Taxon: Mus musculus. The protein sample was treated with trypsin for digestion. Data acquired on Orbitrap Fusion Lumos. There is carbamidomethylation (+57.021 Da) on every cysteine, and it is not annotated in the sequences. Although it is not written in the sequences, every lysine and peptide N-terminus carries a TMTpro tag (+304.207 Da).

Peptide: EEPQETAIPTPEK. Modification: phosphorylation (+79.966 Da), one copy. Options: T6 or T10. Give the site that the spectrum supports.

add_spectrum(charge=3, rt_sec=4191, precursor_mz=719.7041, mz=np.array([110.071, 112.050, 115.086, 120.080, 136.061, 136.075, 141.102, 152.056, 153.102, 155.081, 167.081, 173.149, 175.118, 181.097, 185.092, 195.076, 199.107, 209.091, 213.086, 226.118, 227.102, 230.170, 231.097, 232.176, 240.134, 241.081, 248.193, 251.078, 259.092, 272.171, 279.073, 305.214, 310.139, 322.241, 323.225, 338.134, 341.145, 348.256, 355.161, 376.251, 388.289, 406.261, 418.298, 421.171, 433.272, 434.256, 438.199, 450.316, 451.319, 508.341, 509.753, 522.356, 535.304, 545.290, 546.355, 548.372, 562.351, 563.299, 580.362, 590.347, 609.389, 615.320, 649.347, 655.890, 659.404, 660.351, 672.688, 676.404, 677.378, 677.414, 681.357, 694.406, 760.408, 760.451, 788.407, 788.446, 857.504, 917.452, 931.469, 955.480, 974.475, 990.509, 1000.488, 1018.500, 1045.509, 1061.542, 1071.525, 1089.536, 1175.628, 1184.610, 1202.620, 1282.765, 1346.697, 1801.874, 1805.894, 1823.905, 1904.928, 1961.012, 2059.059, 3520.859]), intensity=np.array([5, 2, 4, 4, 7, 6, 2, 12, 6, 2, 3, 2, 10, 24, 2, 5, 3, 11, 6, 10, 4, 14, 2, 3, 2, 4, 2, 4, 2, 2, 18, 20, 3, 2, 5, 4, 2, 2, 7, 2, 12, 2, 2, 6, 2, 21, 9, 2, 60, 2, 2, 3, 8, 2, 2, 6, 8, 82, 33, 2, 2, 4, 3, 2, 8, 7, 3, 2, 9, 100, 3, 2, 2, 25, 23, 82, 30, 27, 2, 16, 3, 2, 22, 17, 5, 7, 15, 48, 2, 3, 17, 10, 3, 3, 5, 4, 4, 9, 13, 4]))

T10 is the site: EEPQETAIPT[Phospho]PEK. Ion(s) b6 at 1018.500, b7 at 1089.536 and b8 at 1202.620: match for T10, no match for T6.

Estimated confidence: very high
Fragment ions:
int EP-CO: 199.11
int EP-H2O: 209.09
int ET-H2O: 213.09
int PQ: 226.12
int EP: 227.10
int ET: 231.10
int PT[Phospho]-CO: 251.08
int PT[Phospho]: 279.07
cleaved tag: 305.21
int EPQ: 355.16
a1: 406.26
b1: 434.26
y1: 451.32
a2: 535.30
b2-H2O: 545.29
y2-H2O: 562.35
b2: 563.30
y2: 580.36
y3-H2O: 659.40
b3: 660.35
y3: 677.41
y4-H3PO4: 760.45
b4: 788.41
y5-H3PO4: 857.50
b5: 917.45
y5: 955.48
a6: 990.51
b6-H2O: 1000.49
b6: 1018.50
a7: 1061.54
b7-H2O: 1071.53
b7: 1089.54
b8-H2O: 1184.61
b8: 1202.62